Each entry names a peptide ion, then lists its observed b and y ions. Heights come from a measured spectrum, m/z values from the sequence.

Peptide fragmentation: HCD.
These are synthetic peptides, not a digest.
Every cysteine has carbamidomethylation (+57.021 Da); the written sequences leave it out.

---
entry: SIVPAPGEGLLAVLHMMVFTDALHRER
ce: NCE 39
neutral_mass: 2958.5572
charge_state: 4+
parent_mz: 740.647
masses: [175.1190,201.1234,299.1644,300.1918,304.1616,382.2001,391.2250,397.2445,415.2229,448.7385,460.2627,548.2695,572.7965,585.9642,597.3216,618.9871,622.3307,642.6661,680.3608,687.8510,710.4056,718.0554,737.0626,753.3712,780.0768,781.4427,799.0840,821.9007,831.4349,878.4427,896.4697,920.4877,921.5040,927.9769,963.4955,997.5174,1020.0375,1076.5796,1105.0902,1144.5858,1169.6116,1198.1223,1243.6542,1246.6487,1282.1672,1374.6947,1505.7351]
heights: [20,100,2,10,4,3,24,2,1,1,2,6,2,2,2,1,6,2,3,11,2,1,1,17,1,17,2,21,7,18,2,2,1,13,26,2,19,3,9,2,3,7,1,7,1,2,1]
annotation: ["y1","b2","y4^2","b3","y2","y9^3","y6^2","b4","y10^3","y7^2","y3","y13^3","y9^2","y14^3","y4","y15^3","y10^2","y16^3","y17^3","y11^2","y5","y18^3","y19^3","y12^2","y20^3","y6","y21^3","y13^2","y22^3","y14^2","y7","y25^3","b10","y15^2","y16^2","y8","y17^2","y18^2","y19^2","y9","y20^2","y21^2","y10","y22^2","y23^2","y11","y12"]

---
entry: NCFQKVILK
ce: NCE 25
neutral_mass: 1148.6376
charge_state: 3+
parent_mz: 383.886
masses: [147.1128,187.1441,236.6783,260.1969,275.0808,300.7258,339.6550,364.7551,373.2809,389.1892,422.1493,438.2893,472.3493,518.3046,550.2078,600.4443,678.3028,728.5029,777.3712,875.5713,890.4553]
heights: [67,11,8,79,26,25,1,16,100,1,7,70,40,78,4,20,2,8,5,1,2]
annotation: ["y1","y3^2","y4^2","y2","b2","y5^2","b5^2","y6^2","y3","b6^2","b3","y7^2","y4","y8^2","b4","y5","b5","y6","b6","y7","b7"]

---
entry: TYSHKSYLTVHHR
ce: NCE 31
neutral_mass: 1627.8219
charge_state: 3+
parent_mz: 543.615
masses: [175.1190,225.1220,265.1183,274.6562,312.1779,325.1801,381.7221,434.2034,449.2368,489.2092,490.7455,506.7698,541.2693,548.3052,570.8173,617.3042,639.3467,649.3528,659.3329,682.8627,704.3362,727.8624,762.4370,764.3944,867.3995,925.5002,980.4836,1012.5323,1081.5312,1140.6272,1180.5997]
heights: [36,29,29,11,34,14,6,6,68,4,9,14,6,38,37,8,25,68,8,100,4,8,17,14,10,6,7,25,5,12,6]
annotation: ["y1","y3^2","b2","y4^2","y2","y5^2","y6^2","b7^2","y3","b4","b8^2","y8^2","b9^2","y4","y9^2","b5","y10^2","y5","b11^2","y11^2","b6","b12^2","y6","y12^2","b7","y7","b8","y8","b9","y9","b10"]

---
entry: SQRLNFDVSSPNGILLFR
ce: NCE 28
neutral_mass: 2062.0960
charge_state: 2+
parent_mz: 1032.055
masses: [175.1190,216.0979,322.1874,372.1990,435.2714,548.3555,599.3260,661.4396,701.8391,718.4610,746.3944,758.3812,814.9232,861.4213,924.5099,929.5567,960.4897,1016.5887,1047.5217,1103.6207,1134.5538,1202.6892,1317.7162,1515.7550,1578.8275,1691.9115,1888.9916]
heights: [16,2,4,8,3,4,2,1,2,2,3,5,4,100,2,10,6,9,4,12,7,74,6,4,2,4,2]
annotation: ["y1","b2","y2","b3","y3","y4","b5","y5","b13^2","y6","b6","b14^2","b15^2","b7","y16^2","y8","b8","y9","b9","y10","b10","y11","y12","b14","y14","y15","b17"]